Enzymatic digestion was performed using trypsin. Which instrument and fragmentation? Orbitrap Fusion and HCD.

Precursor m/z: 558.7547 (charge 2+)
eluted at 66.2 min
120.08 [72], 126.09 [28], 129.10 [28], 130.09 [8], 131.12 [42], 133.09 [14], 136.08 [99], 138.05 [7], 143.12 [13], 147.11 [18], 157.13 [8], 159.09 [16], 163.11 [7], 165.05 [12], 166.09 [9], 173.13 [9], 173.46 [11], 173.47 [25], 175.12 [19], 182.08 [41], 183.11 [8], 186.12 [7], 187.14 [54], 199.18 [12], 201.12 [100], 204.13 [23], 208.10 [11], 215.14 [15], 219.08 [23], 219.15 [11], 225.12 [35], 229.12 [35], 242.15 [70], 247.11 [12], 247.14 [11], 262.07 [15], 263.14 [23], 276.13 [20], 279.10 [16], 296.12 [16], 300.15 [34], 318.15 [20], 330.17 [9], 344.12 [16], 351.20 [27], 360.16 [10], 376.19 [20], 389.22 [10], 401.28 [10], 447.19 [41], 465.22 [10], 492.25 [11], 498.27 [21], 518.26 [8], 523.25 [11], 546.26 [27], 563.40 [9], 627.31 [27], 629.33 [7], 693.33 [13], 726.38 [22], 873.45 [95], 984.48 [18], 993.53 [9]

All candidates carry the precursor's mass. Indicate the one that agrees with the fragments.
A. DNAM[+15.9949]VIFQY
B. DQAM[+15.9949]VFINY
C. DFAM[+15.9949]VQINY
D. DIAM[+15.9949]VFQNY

Result: D, DIAM[+15.9949]VFQNY.

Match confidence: 0.99
Peak labels: {"120.08": "F immonium", "136.08": "Y immonium", "182.08": "y1", "201.12": "a2", "229.12": "b2", "279.10": "y2-NH3", "296.12": "y2", "300.15": "b3", "318.15": "internal AM[+15.9949]V", "447.19": "b4", "465.22": "internal AM[+15.9949]VF", "518.26": "a5", "546.26": "b5", "629.33": "b6-CH4SO", "693.33": "b6"}